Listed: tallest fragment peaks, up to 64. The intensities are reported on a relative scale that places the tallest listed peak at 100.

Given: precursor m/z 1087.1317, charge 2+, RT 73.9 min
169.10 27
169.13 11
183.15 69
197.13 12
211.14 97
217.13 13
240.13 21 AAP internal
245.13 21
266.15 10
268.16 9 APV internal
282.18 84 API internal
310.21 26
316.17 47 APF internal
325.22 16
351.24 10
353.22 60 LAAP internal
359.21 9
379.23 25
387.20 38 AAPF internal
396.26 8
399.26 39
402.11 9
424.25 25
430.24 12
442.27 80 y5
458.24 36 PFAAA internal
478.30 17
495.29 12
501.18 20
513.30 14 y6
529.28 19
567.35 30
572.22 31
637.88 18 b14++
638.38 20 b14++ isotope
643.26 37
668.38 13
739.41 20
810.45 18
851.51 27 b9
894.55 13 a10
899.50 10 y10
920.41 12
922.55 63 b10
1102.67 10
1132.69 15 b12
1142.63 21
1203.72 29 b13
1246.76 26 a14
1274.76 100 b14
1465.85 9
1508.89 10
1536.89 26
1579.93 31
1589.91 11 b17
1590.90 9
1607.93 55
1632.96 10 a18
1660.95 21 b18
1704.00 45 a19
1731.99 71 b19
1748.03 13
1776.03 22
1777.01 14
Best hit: TAPVAARLAAPIAAPFAAAPLAAA
P(correct): 90%
PTMs: none | Calculated monoisotopic mass: 2172.2419 Da | Precursor error: +3.2 ppm | Intensity explained: 49% | Neutral mass: 2172.249 Da | Stretches of unproven order: T1-A9, P11-I12, P15-A17, P20-A24

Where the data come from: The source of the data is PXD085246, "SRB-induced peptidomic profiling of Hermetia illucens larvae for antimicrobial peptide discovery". Sample species: Hermetia illucens. The sample: material: whole larvae; time: fifth-instar larvae, 24 h after challenge; treatment: untreated control; extract: 8 M urea lysate, ultrafiltration filtrate (peptides). The peptides under study were measured in the absence of a protease digestion step. Peptides were fragmented with HCD and the spectra were recorded on Q Exactive HF-X.